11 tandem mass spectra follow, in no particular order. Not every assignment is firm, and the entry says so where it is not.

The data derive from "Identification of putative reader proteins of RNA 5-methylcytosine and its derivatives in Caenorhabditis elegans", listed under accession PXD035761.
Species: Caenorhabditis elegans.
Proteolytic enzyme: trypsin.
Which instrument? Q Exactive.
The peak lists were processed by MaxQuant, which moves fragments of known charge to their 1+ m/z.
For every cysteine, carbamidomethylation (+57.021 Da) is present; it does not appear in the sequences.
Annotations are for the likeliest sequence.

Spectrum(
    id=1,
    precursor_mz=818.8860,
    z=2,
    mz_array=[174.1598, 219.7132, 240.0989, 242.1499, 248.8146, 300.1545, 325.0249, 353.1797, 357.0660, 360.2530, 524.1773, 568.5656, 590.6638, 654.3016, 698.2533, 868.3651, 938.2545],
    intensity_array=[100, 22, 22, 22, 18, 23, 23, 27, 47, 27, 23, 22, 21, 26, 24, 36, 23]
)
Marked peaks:
698.2533	y5
868.3651	y7 +AV
300.1545	b3 +IEG
Likeliest peptide: IEGLGDLAAVEM(+15.99)CSR 0.60

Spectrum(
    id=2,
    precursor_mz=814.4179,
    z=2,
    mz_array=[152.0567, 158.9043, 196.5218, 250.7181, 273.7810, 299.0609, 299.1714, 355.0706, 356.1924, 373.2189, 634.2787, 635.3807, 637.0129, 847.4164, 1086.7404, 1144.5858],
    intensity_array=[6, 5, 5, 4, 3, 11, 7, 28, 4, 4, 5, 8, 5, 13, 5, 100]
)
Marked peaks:
847.4164	y8
1144.5858	y11 +PSI
299.1714	b3 +IGQ
356.1924	b4 +G
Likeliest peptide: IGQGQPSISLAANEDK 0.90
PTMs: none
Elemental formula: C68H114N20O26
Mass error: -0.0 ppm
Protein: Prion-like-(Q/N-rich)-domain-bearing protein (pqn-15, P91094)
Position in protein: 2023-2038

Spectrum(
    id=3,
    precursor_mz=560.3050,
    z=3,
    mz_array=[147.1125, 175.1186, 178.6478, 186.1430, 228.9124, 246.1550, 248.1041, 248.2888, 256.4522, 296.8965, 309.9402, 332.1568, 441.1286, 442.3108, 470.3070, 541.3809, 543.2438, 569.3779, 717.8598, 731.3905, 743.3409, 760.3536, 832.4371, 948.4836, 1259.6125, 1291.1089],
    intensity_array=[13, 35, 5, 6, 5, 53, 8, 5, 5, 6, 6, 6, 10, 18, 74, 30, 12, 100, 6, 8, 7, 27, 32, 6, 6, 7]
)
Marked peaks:
147.1125	y1 +K
731.3905	y6
832.4371	y7 +T
470.3070	b4
569.3779	b5 +V
442.3108	a4
541.3809	a5
Likeliest peptide: RLSIVYDTEDNLIK 0.90
PTMs: none
Elemental formula: C74H123N19O25
Mass error: -0.3 ppm
Protein: SAP domain-containing protein (acin-1, P91156)
Position in protein: 362-375

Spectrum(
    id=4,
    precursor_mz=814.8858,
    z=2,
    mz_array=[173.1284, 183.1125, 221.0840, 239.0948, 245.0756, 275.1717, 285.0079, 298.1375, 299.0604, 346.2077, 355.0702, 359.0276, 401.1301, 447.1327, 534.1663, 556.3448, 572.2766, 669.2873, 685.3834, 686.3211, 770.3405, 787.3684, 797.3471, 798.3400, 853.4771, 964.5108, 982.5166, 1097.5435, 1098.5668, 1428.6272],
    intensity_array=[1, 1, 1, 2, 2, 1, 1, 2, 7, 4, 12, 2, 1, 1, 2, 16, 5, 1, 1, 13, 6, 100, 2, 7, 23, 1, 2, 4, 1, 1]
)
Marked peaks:
275.1717	y2 +QK
346.2077	y3 +A
556.3448	y5 +PI
685.3834	y6 +E
853.4771	y8 +PA
982.5166	y9 +E
1097.5435	y10 +D
1428.6272	y13 +SDE
964.5108	y9-H2O
183.1125	b2-H2O
173.1284	a2
298.1375	EPA internal
447.1327	SDED internal
Likeliest peptide: ISSDEDEPAEPIAQK 0.99
PTMs: none
Elemental formula: C68H109N17O29
Mass error: -0.4 ppm
Protein: YTH domain-containing protein (C15C6.3, Q9XVT2)
Position in protein: 586-600

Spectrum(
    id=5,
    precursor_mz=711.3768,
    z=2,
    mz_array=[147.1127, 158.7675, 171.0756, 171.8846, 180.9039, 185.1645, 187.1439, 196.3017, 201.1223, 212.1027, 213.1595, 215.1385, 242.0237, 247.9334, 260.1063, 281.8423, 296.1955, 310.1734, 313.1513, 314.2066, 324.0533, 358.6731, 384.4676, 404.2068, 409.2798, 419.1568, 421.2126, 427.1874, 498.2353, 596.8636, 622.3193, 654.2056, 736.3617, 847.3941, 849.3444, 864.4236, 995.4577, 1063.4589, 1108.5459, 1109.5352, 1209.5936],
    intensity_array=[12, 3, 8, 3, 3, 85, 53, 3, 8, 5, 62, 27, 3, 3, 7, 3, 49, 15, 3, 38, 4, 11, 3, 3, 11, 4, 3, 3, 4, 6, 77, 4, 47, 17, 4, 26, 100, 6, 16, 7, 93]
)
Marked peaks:
147.1127	y1 +K
310.1734	y2 +Y
622.3193	y5 +PSQ
736.3617	y6 +N
864.4236	y7 +Q
995.4577	y8 +M
498.2353	y8²⁺
1108.5459	y9 +I
1209.5936	y10 +T
213.1595	b2 +IV
314.2066	b3 +T
421.2126	y3-NH3
847.3941	y7-NH3
296.1955	b3-H2O
409.2798	b4-H2O
185.1645	a2
187.1439	TI-CO internal
201.1223	VT internal
212.1027	NP internal
215.1385	TI internal
260.1063	MQ internal
313.1513	PSQ internal
Likeliest peptide: IVTIMQNPSQYK 0.99
PTMs: none
Elemental formula: C63H104N16O19S
Mass error: +0.4 ppm
Protein: Small ribosomal subunit protein uS13 (rps-18, O18240)
Position in protein: 67-78

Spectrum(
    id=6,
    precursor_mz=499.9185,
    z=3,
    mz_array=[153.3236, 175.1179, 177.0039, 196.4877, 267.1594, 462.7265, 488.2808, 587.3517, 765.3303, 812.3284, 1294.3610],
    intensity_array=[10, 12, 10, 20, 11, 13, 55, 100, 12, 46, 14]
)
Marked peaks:
175.1179	y1 +R
488.2808	y4 +AIE
587.3517	y5 +V
812.3284	b7
Likeliest peptide: FPTGFM(+15.99)DVVAIER 0.90
PTMs: oxidation on M6
Elemental formula: C68H104N16O20S
Mass error: +0.2 ppm
Protein: Small ribosomal subunit protein eS4 (rps-4, Q9N3X2)
Position in protein: 81-93

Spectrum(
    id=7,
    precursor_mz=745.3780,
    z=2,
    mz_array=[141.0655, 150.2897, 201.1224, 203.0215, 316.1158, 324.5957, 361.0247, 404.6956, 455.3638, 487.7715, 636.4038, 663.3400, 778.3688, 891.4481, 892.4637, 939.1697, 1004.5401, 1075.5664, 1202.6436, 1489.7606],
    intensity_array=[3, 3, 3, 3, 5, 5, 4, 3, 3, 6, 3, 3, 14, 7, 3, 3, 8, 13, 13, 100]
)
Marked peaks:
663.3400	y6
778.3688	y7 +D
891.4481	y8 +L
1004.5401	y9 +I
1075.5664	y10 +A
316.1158	b3 +EGE
Likeliest peptide: EGEVAILDATNTTR 0.90
PTMs: none
Elemental formula: C61H104N18O25
Mass error: -0.4 ppm
Protein: 6-phosphofructo-2-kinase domain-containing protein (pfkb-1.1, Q9N590)
Position in protein: 114-127

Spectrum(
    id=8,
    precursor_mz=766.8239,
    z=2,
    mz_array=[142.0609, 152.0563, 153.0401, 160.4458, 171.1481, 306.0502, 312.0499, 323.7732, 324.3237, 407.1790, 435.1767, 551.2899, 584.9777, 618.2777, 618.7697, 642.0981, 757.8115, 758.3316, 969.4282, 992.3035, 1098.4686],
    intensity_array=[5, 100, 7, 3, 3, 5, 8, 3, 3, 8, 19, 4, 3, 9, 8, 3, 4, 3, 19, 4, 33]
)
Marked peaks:
551.2899	y4
969.4282	y8
1098.4686	y9 +E
435.1767	b3 +(-17.03)-QWH
407.1790	a3
757.8115	prec-H2O²⁺
Likeliest peptide: (-17.03)-QWHESDTDFQTR 0.90
PTMs: cyclisation to pyroglutamate on the N-terminus
Elemental formula: C66H89N19O24
Mass error: +0.3 ppm
Protein: TBC1 domain family member 15 (tbc-14, A0A164D380)
Position in protein: 341-352

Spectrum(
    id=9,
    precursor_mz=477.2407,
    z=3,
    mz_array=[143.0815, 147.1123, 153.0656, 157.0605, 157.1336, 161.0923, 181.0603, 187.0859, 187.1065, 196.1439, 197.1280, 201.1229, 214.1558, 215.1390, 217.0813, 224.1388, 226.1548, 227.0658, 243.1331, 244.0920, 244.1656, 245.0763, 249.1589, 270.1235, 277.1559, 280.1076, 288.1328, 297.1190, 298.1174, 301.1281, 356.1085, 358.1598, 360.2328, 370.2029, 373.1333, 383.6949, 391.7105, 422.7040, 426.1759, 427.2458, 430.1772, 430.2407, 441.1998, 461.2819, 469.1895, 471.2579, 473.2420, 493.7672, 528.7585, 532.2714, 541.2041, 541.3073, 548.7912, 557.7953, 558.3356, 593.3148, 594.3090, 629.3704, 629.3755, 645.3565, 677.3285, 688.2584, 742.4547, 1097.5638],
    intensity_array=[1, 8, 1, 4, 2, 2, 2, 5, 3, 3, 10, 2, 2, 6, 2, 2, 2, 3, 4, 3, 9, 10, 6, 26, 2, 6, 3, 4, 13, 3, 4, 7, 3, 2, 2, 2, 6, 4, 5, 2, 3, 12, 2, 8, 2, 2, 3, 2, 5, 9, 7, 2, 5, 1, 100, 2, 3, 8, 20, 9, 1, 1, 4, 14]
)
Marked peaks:
147.1123	y1 +K
360.2328	y3 +GR
461.2819	y4 +T
558.3356	y5 +P
629.3704	y6 +A
742.4547	y7 +L
493.7672	y9²⁺ +DE
557.7953	y10²⁺ +Q
688.2584	b5
541.3073	y5-NH3
427.2458	y8-H2O²⁺
1097.5638	y10-NH3
548.7912	y10-H2O²⁺
298.1174	b2-H2O
426.1759	b3-H2O
541.2041	b4-H2O
288.1328	a2
215.1390	EL-CO internal
217.0813	DE-CO internal
227.0658	DE-H2O internal
243.1331	EL internal
244.0920	QD internal
245.0763	DE internal
358.1598	DEL internal
373.1333	QDE internal
Likeliest peptide: EWQDELAPTGRK 0.99
PTMs: none
Elemental formula: C62H96N18O21
Mass error: +0.4 ppm
Protein: 2O16 (2O16, G5EC67)
Position in protein: 181-192

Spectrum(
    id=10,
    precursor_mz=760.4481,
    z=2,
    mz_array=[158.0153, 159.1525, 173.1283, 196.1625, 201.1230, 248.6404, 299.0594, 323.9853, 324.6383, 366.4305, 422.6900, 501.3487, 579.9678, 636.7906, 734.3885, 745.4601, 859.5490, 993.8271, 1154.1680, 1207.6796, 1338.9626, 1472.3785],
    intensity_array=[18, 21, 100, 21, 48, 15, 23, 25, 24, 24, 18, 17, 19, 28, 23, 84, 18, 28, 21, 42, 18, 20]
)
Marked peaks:
501.3487	y4
745.4601	y6 +PF
201.1230	b2 +SI
173.1283	a2
Likeliest peptide: SIIGQYLPFILQK 0.90
PTMs: none
Elemental formula: C74H118N16O18
Mass error: +0.4 ppm
Protein: Importin N-terminal domain-containing protein (imb-3, Q9N5V3)
Position in protein: 473-485

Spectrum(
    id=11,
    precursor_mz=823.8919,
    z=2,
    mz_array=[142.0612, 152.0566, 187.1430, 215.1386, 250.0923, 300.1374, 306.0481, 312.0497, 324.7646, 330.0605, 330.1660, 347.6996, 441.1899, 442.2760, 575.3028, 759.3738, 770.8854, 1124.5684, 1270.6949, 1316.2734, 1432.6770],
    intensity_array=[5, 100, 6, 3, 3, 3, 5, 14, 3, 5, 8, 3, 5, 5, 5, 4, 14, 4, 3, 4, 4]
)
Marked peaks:
575.3028	y5
215.1386	b2 +IT
330.1660	b3 +D
187.1430	a2
Likeliest peptide: ITDLEEQNEGLEEK 0.60